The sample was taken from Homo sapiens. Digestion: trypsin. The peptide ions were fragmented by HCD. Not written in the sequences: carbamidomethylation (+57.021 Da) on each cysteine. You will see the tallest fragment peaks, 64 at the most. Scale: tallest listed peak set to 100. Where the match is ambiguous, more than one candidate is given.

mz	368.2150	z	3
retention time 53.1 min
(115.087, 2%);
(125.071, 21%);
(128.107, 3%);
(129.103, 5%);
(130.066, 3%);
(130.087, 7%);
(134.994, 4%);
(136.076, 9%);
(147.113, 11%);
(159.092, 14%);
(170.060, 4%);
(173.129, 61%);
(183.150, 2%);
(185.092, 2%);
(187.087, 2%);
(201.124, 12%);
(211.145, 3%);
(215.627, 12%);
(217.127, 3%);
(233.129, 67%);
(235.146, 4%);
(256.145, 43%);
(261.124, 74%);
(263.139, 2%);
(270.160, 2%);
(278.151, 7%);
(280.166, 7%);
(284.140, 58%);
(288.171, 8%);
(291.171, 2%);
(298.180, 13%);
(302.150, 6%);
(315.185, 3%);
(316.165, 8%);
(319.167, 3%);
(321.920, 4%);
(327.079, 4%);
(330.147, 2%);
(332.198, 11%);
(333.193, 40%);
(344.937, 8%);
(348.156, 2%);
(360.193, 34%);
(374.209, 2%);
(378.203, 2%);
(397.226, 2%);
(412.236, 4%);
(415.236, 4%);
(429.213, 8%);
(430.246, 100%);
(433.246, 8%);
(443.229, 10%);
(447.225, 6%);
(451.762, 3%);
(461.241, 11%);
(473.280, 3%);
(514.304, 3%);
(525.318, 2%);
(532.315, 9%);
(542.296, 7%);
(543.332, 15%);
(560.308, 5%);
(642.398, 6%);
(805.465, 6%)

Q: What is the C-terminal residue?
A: K, lysine.

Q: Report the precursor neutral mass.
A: A neutral mass of 1101.623 Da follows from (m/z − 1.00728) × 3.

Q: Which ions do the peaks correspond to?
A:
| m/z | ion |
|---|---|
| 147.113 | y1 |
| 333.193 | y2 |
| 430.246 | y3 |
| 215.627 | y3 2+ |
| 543.332 | y4 |
| 642.398 | y5 |
| 805.465 | y6 |
| 451.762 | y7 2+ |
| 201.124 | b2 |
| 298.180 | b3 |
| 461.241 | b4 |
| 560.308 | b5 |
| 129.103 | y1-H2O |
| 130.087 | y1-NH3 |
| 315.185 | y2-H2O |
| 316.165 | y2-NH3 |
| 412.236 | y3-H2O |
| 525.318 | y4-H2O |
| 280.166 | b3-H2O |
| 443.229 | b4-H2O |
| 542.296 | b5-H2O |
| 173.129 | a2 |
| 433.246 | a4 |
| 532.315 | a5 |
| 183.150 | int LP-CO |
| 211.145 | int LP |
| 233.129 | int PY-CO |
| 235.146 | int YV-CO |
| 256.145 | int PW-CO |
| 261.124 | int PY |
| 263.139 | int YV |
| 284.140 | int PW |
| 360.193 | int PYV |
| 374.209 | int LPY |
| 397.226 | int LPW |
| 473.280 | int LPYV |
| 136.076 | immonium Y |
| 159.092 | immonium W |

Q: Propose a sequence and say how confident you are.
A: SLPYVLPWK (confidence 99%)

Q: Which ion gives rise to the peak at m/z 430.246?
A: The ion y3 gives the peak at m/z 430.246; it corresponds to the last 3 residues (PWK), charge 1+.

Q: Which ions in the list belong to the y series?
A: y1, y2, y3, y4, y5, y6 and y7.

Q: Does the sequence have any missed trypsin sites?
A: There are none.